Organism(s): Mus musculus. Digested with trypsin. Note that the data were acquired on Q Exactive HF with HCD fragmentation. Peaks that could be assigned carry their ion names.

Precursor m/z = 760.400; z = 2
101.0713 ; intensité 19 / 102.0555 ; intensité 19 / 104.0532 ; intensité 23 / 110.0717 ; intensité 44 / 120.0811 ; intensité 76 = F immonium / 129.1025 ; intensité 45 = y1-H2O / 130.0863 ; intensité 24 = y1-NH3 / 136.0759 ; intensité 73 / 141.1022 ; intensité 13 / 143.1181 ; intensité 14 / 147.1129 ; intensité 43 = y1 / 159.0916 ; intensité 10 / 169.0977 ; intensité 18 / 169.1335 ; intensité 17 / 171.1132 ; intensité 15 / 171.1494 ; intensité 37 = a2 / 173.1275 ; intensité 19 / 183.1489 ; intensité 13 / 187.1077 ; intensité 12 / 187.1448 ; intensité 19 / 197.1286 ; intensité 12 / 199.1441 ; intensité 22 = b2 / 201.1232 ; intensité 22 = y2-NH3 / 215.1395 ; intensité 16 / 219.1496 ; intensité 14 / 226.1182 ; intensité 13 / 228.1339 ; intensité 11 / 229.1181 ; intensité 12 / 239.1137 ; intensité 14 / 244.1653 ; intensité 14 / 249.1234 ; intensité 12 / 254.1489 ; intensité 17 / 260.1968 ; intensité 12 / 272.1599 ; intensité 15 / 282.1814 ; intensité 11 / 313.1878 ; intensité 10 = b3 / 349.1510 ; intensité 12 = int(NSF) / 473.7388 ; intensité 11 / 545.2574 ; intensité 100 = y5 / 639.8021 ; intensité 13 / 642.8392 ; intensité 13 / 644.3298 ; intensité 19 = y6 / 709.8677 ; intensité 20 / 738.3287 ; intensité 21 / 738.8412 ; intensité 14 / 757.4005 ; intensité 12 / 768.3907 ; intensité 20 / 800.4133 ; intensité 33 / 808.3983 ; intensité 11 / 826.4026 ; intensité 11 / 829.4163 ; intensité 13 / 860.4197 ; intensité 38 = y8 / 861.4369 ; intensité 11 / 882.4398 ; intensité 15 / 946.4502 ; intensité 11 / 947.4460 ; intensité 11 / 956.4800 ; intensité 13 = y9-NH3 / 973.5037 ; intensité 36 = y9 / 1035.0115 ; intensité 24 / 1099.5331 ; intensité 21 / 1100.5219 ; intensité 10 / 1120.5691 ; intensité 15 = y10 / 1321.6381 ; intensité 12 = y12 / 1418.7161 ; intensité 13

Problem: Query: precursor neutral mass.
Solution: (m/z − 1.00728) × 2 = 1518.785 Da.

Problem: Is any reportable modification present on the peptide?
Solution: No, nothing to report.

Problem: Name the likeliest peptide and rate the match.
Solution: {"VVNSFLCLVPDDAK": "firm"}

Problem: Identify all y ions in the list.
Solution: y1, y5, y6, y8, y9, y10 and y12.

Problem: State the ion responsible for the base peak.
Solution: That peak, m/z 545.2574, is y5: the last 5 residues (PDDAK), charge 1+.

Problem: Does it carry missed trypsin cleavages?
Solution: No site was missed.